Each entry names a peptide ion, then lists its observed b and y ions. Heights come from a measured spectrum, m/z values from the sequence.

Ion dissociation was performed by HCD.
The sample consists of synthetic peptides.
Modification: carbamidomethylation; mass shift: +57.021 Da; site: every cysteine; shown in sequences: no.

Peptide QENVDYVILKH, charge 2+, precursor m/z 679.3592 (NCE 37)
156.077 100 y1
258.108 13 b2
284.172 23 y2
372.151 10 b3
397.256 16 y3
444.253 1 y7^2
471.220 2 b4
510.340 13 y4
586.247 1 b5
609.408 7 y5
749.310 2 b6
772.472 7 y6
848.378 2 b7
887.499 10 y7
986.567 2 y8
1100.610 4 y9

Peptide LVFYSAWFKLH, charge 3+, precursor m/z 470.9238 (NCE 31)
156.077 100 y1
213.160 50 b2
269.161 25 y2
365.705 14 y5^2
397.256 34 y3
401.224 10 y6^2
444.740 30 y7^2
526.272 33 y8^2
544.324 48 y4
599.806 30 y9^2
649.340 7 y10^2
730.404 47 y5
801.441 28 y6
888.473 88 y7
1051.536 20 y8

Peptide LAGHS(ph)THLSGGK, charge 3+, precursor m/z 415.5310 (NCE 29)
147.113 28 y1
185.128 50 b2
204.134 17 y2
261.156 46 y3
299.669 11 y6^2
348.188 100 y4
350.193 11 y7^2
392.661 19 b7^2
461.272 58 y5
502.221 39 y9^2
530.732 57 y10^2
566.251 67 y11^2
598.331 23 y6
699.378 39 y7
866.377 19 y8